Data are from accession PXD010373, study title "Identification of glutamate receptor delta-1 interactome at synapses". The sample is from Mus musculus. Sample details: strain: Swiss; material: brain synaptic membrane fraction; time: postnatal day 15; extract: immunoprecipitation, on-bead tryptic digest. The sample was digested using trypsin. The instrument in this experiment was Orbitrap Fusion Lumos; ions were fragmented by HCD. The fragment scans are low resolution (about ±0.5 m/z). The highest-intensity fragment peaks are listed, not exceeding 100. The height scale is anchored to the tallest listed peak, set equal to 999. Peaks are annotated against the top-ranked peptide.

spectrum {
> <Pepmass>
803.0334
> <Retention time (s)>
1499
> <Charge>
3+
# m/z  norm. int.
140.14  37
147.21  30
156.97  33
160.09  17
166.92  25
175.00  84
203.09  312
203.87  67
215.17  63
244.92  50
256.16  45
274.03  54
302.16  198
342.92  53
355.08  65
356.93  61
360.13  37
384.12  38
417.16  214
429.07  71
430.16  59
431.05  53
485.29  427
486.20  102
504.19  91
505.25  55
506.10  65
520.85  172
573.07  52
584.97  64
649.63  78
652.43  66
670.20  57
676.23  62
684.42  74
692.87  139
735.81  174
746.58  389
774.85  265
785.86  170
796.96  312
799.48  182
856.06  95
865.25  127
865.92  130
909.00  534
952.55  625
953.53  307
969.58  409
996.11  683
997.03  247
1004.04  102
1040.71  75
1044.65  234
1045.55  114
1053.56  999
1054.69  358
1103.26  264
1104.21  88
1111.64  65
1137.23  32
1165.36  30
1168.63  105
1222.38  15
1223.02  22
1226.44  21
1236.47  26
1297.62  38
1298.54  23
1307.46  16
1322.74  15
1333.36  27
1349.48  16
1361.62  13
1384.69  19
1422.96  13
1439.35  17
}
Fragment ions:
147.21 → y1 +K
342.92 → y6^2
969.58 → y9 +PST
485.29 → y9^2
1040.71 → y10 +A
520.85 → y10^2
1111.64 → y11 +A
1168.63 → y12 +G
584.97 → y12^2
1297.62 → y13 +E
649.63 → y13^2
1384.69 → y14 +S
692.87 → y14^2
865.25 → y17^2 +ESE
909.00 → y18^2 +S
952.55 → y19^2 +S
996.11 → y20^2 +S
1053.56 → y21^2 +D
1103.26 → y22^2 +V
735.81 → y22^3
203.09 → b2 +SD
302.16 → b3 +V
417.16 → b4 +D
504.19 → b5 +S
1044.65 → y21-H2O^2
1349.48 → b14-H2O
175.00 → a2
796.96 → precursor-H2O^3
1298.54 → y13+i
Best match: SDVDSSSESESEGAAPSTPRVQGK
Match confidence: 0.99
Next best: -
Calculated mass: 2406.0783 Da
Matched intensity: 62%
Neutral mass: 2406.078 Da